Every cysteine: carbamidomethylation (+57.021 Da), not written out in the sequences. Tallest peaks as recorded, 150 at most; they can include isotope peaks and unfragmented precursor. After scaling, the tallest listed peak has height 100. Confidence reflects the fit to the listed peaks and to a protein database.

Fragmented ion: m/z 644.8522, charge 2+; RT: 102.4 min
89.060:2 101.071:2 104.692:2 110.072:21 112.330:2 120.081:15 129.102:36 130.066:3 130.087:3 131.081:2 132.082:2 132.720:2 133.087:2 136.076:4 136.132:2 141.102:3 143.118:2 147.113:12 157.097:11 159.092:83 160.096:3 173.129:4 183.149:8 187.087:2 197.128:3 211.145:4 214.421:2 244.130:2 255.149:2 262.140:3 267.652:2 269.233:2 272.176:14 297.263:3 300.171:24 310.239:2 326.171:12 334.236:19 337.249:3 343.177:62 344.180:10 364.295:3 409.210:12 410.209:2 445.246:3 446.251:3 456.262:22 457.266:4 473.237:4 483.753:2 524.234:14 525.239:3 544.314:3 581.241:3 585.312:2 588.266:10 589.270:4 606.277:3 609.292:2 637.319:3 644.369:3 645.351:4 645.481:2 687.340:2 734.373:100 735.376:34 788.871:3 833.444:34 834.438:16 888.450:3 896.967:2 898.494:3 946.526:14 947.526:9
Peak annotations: imm F at 120.081; a1 at 129.102; y1-NH3 at 130.087; y1 at 147.113; b1 at 157.097; imm W at 159.092; imm W M+1 at 160.096; int(PI-CO) at 183.149; int(VP) at 197.128; int(PI) at 211.145; y2-H2O at 244.130; y2 at 262.140; int(WL-CO) at 272.176; int(WL) at 300.171; int(PID) at 326.171; b2 at 343.177; b2 M+1 at 344.180; y3 at 409.210; b3 at 456.262; b3 M+1 at 457.266; int(PIDF) at 473.237; y4 at 524.234; y4 M+1 at 525.239; int(PIDFD) at 588.266; int(PIDFD) M+1 at 589.270; y5 at 637.319; y6 at 734.373; y6 M+1 at 735.376; y7 at 833.444; y8 at 946.526; y8 M+1 at 947.526
Candidate: [Carbamyl]-IWLVPIDFDK
Estimated confidence: very strong, 99%
Competing matches: none close
Chemical formula: C63H93N13O16 | Calculated monoisotopic mass: 1287.6863 Da | From protein: BEN domain-containing protein 3 (BEND3, Q5T5X7) | Residues: 529-538 | Neutral mass: 1287.690 Da | Residues the ladder does not order: none

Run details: Sample source (organism): Homo sapiens. Recorded for this sample: strain: U2OS; treatment: hydroxyurea; time: 24 h; extract: His10-SUMO-2 conjugate purification (denaturing). The protease used was trypsin. Fragmented using HCD.